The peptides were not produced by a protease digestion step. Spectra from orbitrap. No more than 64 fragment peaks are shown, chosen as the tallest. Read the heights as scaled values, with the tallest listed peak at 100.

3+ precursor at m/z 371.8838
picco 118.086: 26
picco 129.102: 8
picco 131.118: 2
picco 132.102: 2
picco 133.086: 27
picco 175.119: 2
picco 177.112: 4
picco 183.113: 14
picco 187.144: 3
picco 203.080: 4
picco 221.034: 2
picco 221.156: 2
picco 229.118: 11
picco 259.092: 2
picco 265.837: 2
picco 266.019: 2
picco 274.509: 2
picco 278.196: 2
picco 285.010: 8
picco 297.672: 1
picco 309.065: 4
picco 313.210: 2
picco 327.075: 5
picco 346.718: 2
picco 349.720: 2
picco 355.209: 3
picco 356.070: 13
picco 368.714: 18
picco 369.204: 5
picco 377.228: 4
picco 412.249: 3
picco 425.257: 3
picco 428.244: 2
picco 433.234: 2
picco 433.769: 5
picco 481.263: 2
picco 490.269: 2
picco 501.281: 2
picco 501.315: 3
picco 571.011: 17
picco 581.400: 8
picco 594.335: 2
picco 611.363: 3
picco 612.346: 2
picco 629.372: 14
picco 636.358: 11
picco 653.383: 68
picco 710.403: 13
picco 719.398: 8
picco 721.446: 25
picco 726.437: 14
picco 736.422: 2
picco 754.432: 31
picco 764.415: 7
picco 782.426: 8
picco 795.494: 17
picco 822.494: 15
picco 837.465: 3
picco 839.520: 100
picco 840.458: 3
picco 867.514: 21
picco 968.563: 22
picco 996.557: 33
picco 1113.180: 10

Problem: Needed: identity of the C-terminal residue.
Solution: Valine, V.

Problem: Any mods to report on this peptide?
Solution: No, none.

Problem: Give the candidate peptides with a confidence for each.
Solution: RRKPDTIEV
Confidence: firm, 99%
Alternative assignments: -

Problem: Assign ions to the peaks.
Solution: 839.52 [a7]; 653.38 [b5]; 996.56 [b8]; 754.43 [b6]; 118.09 [y1]; 968.56 [a8]; 867.51 [b7]; 368.71 [b6-H2O(2+)]; 726.44 [a6]; 229.12 [y2-H2O]; 636.36 [b5-NH3]; 369.20 [b6-NH3(2+)]; 425.26 [b7-H2O(2+)]; 490.27 [b8-NH3(2+)]; 736.42 [b6-H2O]; 221.16 [b3(2+)]; 313.21 [b2]

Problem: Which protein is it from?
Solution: Moesin (MSN, P26038), residues 294 to 302; it is shared, with other genes numbering 2.

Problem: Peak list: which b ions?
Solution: b2, b3, b5, b6, b7 and b8.

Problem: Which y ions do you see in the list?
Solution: y1.

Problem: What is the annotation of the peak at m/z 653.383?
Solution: The ion at m/z 653.383 is b5, corresponding to the first 5 residues (RRKPD), charge 1+.